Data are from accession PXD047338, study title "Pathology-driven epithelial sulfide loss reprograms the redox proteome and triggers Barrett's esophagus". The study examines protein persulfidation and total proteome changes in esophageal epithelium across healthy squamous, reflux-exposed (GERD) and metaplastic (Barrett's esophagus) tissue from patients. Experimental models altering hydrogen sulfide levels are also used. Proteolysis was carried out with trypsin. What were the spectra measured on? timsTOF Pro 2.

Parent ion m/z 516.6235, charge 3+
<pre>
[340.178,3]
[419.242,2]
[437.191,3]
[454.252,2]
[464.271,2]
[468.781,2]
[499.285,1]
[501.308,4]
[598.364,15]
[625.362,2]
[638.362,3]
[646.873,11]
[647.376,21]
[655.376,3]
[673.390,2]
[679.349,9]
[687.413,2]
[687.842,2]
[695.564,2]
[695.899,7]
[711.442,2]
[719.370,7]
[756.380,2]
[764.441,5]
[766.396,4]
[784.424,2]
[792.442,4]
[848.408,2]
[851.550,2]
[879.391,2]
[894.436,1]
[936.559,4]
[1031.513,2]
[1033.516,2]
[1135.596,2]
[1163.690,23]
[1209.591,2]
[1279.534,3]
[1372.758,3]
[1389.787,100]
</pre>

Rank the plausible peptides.
ASPEARPQIPTKPR
ID confidence: 0.99

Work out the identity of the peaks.
468.781 [y8(2+)], 501.308 [y4], 598.364 [y5], 638.362 [y11-NH3(2+)], 646.873 [y11(2+)], 679.349 [PEARPQ internal], 711.442 [y6], 936.559 [y8], 1163.690 [y10], 1372.758 [y12-NH3], 1389.787 [y12]

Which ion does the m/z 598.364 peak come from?
The ion y5 gives the peak at m/z 598.364; it corresponds to the last 5 residues (PTKPR), charge 1+.